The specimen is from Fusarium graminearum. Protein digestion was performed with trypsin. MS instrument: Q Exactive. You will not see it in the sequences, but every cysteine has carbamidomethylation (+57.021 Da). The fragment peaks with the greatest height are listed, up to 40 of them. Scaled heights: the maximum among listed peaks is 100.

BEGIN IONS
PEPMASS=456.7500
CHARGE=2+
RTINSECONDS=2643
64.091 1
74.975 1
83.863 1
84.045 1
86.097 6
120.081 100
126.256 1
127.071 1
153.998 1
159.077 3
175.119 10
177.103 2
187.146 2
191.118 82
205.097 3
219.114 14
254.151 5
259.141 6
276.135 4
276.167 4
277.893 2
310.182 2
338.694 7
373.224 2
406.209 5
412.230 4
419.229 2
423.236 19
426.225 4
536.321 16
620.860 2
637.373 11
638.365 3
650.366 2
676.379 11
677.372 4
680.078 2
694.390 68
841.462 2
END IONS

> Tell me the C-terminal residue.
Residue: arginine (R).

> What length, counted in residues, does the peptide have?
Peptide length = 8 residues.

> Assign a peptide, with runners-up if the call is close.
AFGTLFTR
Certainty: 99%
Could also be: none

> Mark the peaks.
{"imm(L/I)": 86.097, "imm(F)": 120.081, "int GT": 159.077, "y1": 175.119, "int FG-CO": 177.103, "a2": 191.118, "int FG": 205.097, "b2": 219.114, "y2-NH3": 259.141, "b3": 276.135, "y2": 276.167, "y5-H2O^2": 310.182, "y6-H2O^2": 338.694, "y3-NH3": 406.209, "y7-H2O^2": 412.230, "int FGTL": 419.229, "y3": 423.236, "y4": 536.321, "y5": 637.373, "y6-H2O": 676.379, "y6": 694.390, "y7": 841.462}

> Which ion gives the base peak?
m/z 120.081 = imm(F); the immonium ion of phenylalanine.